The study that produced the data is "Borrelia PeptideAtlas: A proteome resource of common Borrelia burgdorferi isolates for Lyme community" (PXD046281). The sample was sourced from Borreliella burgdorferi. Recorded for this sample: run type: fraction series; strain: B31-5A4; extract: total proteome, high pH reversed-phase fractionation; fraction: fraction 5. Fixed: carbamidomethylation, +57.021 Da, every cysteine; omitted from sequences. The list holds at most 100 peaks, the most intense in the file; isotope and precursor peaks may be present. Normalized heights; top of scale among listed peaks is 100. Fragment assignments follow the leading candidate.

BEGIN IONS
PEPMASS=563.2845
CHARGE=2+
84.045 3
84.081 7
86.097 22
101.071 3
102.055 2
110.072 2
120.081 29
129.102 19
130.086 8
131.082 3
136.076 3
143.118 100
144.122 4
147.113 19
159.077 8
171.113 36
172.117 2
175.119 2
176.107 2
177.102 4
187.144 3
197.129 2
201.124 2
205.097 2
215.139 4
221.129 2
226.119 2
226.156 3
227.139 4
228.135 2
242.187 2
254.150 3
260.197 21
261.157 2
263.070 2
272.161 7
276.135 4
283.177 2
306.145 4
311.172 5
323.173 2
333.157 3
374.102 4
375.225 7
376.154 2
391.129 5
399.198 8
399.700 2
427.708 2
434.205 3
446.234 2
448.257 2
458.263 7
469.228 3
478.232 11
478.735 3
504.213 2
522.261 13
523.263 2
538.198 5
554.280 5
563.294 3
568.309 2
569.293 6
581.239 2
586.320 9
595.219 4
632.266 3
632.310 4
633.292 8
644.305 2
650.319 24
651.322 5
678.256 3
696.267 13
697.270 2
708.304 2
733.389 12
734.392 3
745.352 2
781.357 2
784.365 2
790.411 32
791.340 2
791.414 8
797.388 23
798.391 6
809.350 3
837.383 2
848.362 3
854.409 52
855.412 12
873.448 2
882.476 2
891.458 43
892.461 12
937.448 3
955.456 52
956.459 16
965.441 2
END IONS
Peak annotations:
147.113	y1 +K
260.197	y2 +I
375.225	y3 +D
522.261	y4 +M(ox)
650.319	y5 +Q
797.388	y6 +F
399.198	y6²⁺
854.409	y7 +G
427.708	y7²⁺
955.456	y8 +T
478.232	y8²⁺
171.113	b2 +GI
272.161	b3 +T
129.102	y1-H2O
130.086	y1-NH3
242.187	y2-H2O
458.263	y4-CH4SO
586.320	y5-CH4SO
632.310	y5-H2O
633.292	y5-NH3
733.389	y6-CH4SO
790.411	y7-CH4SO
837.383	y7-NH3
891.458	y8-CH4SO
937.448	y8-H2O
446.234	y8-CH4SO²⁺
469.228	y8-H2O²⁺
254.150	b3-H2O
311.172	b4-H2O
848.362	b8-H2O
143.118	a2
554.280	prec-H2O²⁺
131.082	internal TG-CO
159.077	internal TG
177.102	internal GF-CO
187.144	internal IT-CO
197.129	internal IT-H2O
205.097	internal GF
215.139	internal IT
263.070	internal M(ox)D
276.135	internal FQ
306.145	internal TGF
333.157	internal GFQ
376.154	internal M(ox)DI
391.129	internal QM(ox)D
434.205	internal TGFQ
504.213	internal QM(ox)DI
538.198	internal FQM(ox)D
84.045	immonium Q-NH3
84.081	immonium K-NH3
86.097	immonium L/I
101.071	immonium Q
120.081	immonium F
144.122	a2 isotope
172.117	b2 isotope
399.700	y6²⁺ isotope
478.735	y8²⁺ isotope
523.263	y4 isotope
651.322	y5 isotope
734.392	y6-CH4SO isotope
791.414	y7-CH4SO isotope
798.391	y6 isotope
855.412	y7 isotope
892.461	y8-CH4SO isotope
956.459	y8 isotope
Match: GITGFQM(ox)DIK
How sure: 0.99
Calculated monoisotopic mass: 1124.5536 Da
Matched intensity: 89%
Bond coverage: 8 of 9
Observed mass: 1124.554 Da
Order not shown by the fragments: G1-I2